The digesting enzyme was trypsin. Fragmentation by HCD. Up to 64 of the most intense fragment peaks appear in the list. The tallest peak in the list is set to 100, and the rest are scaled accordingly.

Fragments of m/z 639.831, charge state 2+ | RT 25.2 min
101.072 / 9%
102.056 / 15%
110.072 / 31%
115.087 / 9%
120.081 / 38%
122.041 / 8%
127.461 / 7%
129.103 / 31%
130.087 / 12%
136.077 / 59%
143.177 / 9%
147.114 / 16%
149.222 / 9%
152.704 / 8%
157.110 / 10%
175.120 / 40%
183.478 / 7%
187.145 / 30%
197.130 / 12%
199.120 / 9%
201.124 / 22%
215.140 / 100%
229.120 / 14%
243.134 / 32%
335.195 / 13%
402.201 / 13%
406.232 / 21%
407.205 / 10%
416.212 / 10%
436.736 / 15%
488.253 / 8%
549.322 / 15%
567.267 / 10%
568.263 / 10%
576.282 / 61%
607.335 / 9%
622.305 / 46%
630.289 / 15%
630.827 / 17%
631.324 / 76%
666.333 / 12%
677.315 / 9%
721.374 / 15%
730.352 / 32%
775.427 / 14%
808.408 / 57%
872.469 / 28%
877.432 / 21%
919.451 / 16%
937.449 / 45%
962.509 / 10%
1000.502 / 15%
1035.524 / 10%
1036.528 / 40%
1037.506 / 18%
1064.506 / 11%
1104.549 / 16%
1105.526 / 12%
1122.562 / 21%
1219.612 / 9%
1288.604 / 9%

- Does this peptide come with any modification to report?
  No, there is none to report.

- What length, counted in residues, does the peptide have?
  12 residues in total.

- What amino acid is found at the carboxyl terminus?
  Lysine, K.

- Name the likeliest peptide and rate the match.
  EIVESVTDATSK (confidence 99%)

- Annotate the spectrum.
  102.056 a1, 129.103 y1-H2O, 130.087 y1-NH3, 147.114 y1, 215.140 a2, 243.134 b2, 335.195 y3, 406.232 y4, 622.305 y6, 630.827 precursor-H2O(2+), 721.374 y7, 808.408 y8, 919.451 y9-H2O, 937.449 y9, 1036.528 y10